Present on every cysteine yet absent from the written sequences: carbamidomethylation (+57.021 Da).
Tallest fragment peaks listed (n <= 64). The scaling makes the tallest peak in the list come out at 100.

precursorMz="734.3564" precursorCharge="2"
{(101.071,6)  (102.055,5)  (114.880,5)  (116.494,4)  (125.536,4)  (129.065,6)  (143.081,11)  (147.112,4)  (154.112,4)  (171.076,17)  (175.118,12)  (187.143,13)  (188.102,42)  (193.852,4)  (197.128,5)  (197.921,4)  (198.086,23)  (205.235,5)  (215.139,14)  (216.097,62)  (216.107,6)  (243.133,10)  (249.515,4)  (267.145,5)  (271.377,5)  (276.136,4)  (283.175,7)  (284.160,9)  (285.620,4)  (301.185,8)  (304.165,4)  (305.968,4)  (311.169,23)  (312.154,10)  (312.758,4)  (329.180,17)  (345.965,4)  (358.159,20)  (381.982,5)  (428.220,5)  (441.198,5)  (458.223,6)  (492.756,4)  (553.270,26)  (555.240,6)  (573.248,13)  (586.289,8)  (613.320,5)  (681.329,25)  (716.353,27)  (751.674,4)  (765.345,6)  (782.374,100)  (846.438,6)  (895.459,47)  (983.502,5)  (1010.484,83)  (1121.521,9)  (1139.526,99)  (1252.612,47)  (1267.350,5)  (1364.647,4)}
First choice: NTLEDITQTNYR
Match confidence: near certain
Theoretical neutral mass: 1466.7001 Da; Intensity explained: 78%; Bond coverage: 8 of 11
Peak identities: y1 175.118, y4 553.270, y5 681.329, y6 782.374, y7 895.459, y8 1010.484, y9 1139.526, y10 1252.612, b2 216.097, b3 329.180, b4 458.223, b5 573.248, y6-17 765.345, y9-18 1121.521, b2-18 198.086, b3-18 311.169, b3-17 312.154, b4-17 441.198, b5-18 555.240, a2 188.102, a3 301.185, int. TL-28 187.143, int. TL-18 197.128, int. TL 215.139, int. LE 243.133, int. LED 358.159, immonium Q 101.071, immonium E 102.055

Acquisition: Taxonomy: Actinia fragacea. Digestion was done with trypsin. Mass spectrometer used: Q Exactive HF.